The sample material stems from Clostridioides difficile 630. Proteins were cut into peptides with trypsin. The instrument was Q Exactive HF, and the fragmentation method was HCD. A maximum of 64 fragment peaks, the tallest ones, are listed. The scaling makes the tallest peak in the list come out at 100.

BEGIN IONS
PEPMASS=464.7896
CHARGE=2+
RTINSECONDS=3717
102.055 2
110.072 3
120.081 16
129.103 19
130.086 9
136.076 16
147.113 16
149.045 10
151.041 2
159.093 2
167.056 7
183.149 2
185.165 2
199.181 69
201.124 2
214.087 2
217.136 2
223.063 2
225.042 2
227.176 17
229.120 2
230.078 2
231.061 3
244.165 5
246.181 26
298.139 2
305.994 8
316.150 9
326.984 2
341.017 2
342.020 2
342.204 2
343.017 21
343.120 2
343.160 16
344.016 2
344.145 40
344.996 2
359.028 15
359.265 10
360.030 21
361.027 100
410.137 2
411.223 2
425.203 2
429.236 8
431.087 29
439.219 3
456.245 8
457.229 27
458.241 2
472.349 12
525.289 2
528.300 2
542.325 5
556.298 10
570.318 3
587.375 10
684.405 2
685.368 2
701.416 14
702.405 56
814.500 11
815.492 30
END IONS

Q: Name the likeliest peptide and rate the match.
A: ILN(+0.98)DLIVK
Est. probability: 0.99
Alternatives: none found

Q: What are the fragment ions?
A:
y1+: 147.113
y2+: 246.181
y3+: 359.265
y4+: 472.349
y5+: 587.375
y6+: 702.405
y7+: 815.492
b2+: 227.176
b3+: 342.204
b4+: 457.229
b5+: 570.318
y1-H2O+: 129.103
y1-NH3+: 130.086
b4-H2O+: 439.219
a2+: 199.181
a4+: 429.236
int(LN(+0.98)D): 344.145

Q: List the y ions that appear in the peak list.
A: y1, y2, y3, y4, y5, y6 and y7.

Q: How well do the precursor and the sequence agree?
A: Calculated m/z: 464.7893; error: +0.6 ppm.